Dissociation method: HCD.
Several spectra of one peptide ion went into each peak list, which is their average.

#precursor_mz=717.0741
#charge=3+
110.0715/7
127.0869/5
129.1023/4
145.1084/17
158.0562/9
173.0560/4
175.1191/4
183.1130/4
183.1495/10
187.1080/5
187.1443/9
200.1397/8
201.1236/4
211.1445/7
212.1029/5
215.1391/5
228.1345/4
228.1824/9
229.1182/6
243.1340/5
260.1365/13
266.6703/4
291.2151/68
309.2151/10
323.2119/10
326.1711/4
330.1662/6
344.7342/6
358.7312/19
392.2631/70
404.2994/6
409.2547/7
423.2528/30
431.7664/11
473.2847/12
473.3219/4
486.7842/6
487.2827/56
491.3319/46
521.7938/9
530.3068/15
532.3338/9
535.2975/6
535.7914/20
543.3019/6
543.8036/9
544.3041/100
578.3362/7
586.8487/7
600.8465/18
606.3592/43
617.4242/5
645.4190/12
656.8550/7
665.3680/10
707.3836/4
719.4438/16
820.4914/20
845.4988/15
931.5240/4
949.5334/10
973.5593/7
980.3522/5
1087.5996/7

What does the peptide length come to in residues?
Peptide length = 15 residues.

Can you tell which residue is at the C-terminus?
Residue: lysine (K).

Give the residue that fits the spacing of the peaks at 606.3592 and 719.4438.
The step is 113.0846; leucine or isoleucine (L/I) has residue mass 113.0841 and matches it.

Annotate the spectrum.
291.2151 [y1]; 392.2631 [y2]; 491.3319 [y3]; 606.3592 [y4]; 719.4438 [y5]; 820.4914 [y6]; 949.5334 [y7]; 260.1365 [b1]; 532.3338 [b2]; 266.6703 [b2(2+)]; 645.4190 [b3]; 323.2119 [b3(2+)]; 358.7312 [b4(2+)]; 845.4988 [b5]; 423.2528 [b5(2+)]; 973.5593 [b6]; 487.2827 [b6(2+)]; 1087.5996 [b7]; 544.3041 [b7(2+)]; 600.8465 [b8(2+)]; 665.3680 [b9(2+)]; 473.3219 [y3-H2O]; 931.5240 [y7-H2O]; 535.2975 [b7-H2O(2+)]; 535.7914 [b7-NH3(2+)]; 656.8550 [b9-NH3(2+)]; 707.3836 [b10-NH3(2+)]; 617.4242 [a3]; 183.1130 [int(VT-H2O)]; 187.1443 [int(TL-CO)]; 200.1397 [int(NL-CO)]; 201.1236 [int(VT)]; 215.1391 [int(TL)]; 228.1345 [int(NL)]; 229.1182 [int(LD)]; 243.1340 [int(LE)]; 330.1662 [int(TLD)]; 145.1084 [intact tag]

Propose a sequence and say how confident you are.
1) (itraq4)-DK(itraq4)LAEQNLETLDVTK(itraq4): 0.99

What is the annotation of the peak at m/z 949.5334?
The peak at m/z 949.5334 belongs to y7, i.e. the last 7 residues (ETLDVTK), charge 1+.